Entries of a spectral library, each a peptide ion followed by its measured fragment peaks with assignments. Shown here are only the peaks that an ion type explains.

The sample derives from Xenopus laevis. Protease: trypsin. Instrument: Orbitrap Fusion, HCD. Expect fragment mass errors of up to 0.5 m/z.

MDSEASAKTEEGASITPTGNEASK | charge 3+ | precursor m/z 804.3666
<pre>
129.14 : 523 y1-H2O
247.04 : 820 b2
303.20 : 364 y6^2+
316.13 : 496 b3-H2O
534.32 : 593 b5
654.28 : 732 b13^2+
693.64 : 988 y21^3+
706.32 : 716 y7
820.49 : 726 b8
860.66 : 960 y17^2+
904.26 : 999 b18^2+ or y9
932.42 : 560 b19^2+
1083.36 : 617 y22^2+
1104.90 : 685 y11
1179.42 : 361 b11
1236.49 : 358 b12
</pre>
How sure: almost certain, 99%